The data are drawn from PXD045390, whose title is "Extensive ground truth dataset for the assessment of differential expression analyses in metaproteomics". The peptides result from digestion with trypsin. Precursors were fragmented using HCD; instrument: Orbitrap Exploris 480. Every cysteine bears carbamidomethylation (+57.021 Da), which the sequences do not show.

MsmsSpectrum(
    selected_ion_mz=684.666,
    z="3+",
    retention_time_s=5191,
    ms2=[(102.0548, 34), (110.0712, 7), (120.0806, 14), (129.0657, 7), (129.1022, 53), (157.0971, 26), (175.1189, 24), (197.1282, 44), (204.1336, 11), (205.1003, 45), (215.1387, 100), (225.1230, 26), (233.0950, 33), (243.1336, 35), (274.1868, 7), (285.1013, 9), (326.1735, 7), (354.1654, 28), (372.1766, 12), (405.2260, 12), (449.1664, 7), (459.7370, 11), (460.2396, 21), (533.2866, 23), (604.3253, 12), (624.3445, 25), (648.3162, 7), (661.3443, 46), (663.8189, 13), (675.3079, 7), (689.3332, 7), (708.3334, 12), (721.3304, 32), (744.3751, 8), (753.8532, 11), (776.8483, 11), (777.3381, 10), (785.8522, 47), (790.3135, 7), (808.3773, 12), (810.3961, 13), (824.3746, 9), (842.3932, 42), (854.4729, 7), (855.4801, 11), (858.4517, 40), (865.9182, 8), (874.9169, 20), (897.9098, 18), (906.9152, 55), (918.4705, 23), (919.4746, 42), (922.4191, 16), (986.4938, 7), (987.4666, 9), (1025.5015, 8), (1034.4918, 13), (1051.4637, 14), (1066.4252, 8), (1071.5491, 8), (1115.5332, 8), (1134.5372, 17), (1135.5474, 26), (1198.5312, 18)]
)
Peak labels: 204.1336 (y2 +GK), 648.3162 (y6), 858.4517 (y8 +PI), 285.1013 (b2 +M[Oxidation]H), 790.3135 (b6), 1066.4252 (b8 +FE), 129.1022 (y1-H2O), 744.3751 (y7-NH3), 102.0548 (immonium E), 110.0712 (immonium H), 120.0806 (immonium F)
Proposed sequence: M[Oxidation]HNYLDFEKPISDLEGK
Confidence: 90%
Monoisotopic mass: 2050.9670 Da | Backbone bonds with an ion: 6 of 16 | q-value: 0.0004 | Stretches of unproven order: M1-H2, N3-D6, F7-E8, P10-I11, S12-E15, G16-K17
Probable second peptide in the scan: EIELEDKFENM[Oxidation]GAQMVR (3+, m/z 685.66): 175.1189 (y1), 243.1336 (b2), 274.1868 (y2), 372.1766 (b3), 405.2260 (y3), 533.2866 (y4), 661.3443 (y6), 808.3773 (y7), 922.4191 (y8), 1051.4637 (y9), 1198.5312 (y10)